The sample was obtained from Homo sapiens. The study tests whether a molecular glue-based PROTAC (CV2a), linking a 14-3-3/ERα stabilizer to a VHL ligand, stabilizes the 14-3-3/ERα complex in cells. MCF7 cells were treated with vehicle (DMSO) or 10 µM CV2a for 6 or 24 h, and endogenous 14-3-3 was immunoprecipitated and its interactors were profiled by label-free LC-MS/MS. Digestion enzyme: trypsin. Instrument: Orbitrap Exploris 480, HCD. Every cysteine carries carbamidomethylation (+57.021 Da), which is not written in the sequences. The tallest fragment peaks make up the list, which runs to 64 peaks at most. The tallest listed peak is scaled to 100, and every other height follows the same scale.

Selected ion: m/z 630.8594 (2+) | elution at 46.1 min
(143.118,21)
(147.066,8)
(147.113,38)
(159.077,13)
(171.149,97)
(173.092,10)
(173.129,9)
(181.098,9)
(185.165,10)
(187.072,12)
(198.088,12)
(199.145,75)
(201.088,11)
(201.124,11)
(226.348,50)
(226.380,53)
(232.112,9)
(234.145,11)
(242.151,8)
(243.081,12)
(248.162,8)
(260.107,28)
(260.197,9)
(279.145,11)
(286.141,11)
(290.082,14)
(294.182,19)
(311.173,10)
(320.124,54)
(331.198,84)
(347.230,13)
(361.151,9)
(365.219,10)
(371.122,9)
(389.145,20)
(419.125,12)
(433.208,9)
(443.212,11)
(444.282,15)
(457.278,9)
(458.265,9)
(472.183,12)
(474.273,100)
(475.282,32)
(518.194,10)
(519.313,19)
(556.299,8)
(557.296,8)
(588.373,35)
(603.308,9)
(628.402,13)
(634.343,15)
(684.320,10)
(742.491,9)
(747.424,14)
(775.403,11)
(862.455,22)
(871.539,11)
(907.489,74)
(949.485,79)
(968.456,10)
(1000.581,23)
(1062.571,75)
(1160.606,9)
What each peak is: 147.113 y1, 248.162 y2, 519.313 y5, 634.343 y6, 747.424 y7, 862.455 y8, 949.485 y9, 1062.571 y10, 199.145 b2, 444.282 y4-H2O, 171.149 a2, 286.141 int(IDG)
Putative peptide: VVISDIDGTITK
Match confidence: very strong, 99%
Modified residues: none | Precursor mass error: +5.5 ppm | Backbone bonds with an ion: 8 of 11 | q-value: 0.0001 | From protein: Phosphatidate phosphatase LPIN3 (LPIN3, Q9BQK8) | Position in protein: 640-651 | Protein's organism: Homo sapiens | Precursor neutral mass: 1259.704 Da | Residues the ladder does not order: G8-I10